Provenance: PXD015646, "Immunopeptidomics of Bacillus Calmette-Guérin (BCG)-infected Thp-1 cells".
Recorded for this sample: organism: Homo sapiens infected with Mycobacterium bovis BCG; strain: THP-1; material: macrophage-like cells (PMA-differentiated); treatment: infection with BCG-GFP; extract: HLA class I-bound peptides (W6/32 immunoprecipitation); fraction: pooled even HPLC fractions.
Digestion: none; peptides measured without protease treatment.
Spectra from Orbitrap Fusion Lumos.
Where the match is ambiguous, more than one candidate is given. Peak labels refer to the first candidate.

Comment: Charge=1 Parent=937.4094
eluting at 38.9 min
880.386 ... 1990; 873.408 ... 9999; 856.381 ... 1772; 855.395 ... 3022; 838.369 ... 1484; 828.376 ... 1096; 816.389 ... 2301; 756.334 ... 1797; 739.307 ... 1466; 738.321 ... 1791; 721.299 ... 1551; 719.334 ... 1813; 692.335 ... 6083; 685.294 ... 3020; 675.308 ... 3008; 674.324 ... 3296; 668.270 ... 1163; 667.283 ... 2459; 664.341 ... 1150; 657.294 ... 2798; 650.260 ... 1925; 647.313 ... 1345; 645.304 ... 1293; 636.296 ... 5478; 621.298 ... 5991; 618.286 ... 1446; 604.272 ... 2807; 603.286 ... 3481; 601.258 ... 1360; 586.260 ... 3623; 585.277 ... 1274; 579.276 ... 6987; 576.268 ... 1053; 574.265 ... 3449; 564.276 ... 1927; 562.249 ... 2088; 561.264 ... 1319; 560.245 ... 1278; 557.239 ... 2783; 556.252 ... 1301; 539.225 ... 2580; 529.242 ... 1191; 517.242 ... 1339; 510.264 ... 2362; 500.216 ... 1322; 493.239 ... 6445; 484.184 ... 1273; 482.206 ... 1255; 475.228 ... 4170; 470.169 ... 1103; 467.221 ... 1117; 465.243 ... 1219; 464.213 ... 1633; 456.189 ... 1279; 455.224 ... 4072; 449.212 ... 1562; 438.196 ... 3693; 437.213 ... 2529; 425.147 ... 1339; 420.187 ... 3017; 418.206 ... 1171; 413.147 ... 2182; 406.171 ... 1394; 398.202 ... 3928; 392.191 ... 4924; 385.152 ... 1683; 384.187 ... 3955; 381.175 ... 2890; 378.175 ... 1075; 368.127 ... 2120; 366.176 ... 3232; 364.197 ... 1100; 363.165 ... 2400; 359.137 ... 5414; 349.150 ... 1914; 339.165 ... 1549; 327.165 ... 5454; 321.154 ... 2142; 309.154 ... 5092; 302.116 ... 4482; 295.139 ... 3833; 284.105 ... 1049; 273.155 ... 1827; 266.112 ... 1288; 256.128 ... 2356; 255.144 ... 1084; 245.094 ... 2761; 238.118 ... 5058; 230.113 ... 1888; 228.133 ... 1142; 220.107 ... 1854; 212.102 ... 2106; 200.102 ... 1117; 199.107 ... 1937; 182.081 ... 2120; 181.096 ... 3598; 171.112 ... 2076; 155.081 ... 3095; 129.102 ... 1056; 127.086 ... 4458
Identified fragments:
mz,ion
873.41,parent-64
579.28,y5
493.24,b6-64
692.34,b8-64
621.30,b7-64
636.30,y6
327.17,int PTQ
359.14,b4
309.15,int PTQ-18
238.12,b3-64
392.19,b5-64
302.12,b3
127.09,a2
384.19,int GPTQ
398.20,int PTQA
295.14,b4-64
155.08,b2
685.29,b7
381.18,y3
557.24,b6
539.23,b6-18
667.28,b7-18
363.17,y3-18
256.13,int GPT
816.39,y8-64
182.08,y1
562.25,y5-17
880.39,y8
719.33,y7-64
756.33,b8
738.32,b8-18
464.21,y4-18
739.31,b8-17
618.29,y6-18
500.22,int PM(ox)GPT
561.26,y5-18
456.19,b5
529.24,a6
668.27,b7-17
Sequences that fit:
1. GPM(ox)GPTQAY (prob. 99%)
PTMs: oxidation on M3 | Monoisotopic mass: 936.4011 Da | Precursor error: +1.1 ppm | Intensity explained: 53% | Neutral mass: 936.402 Da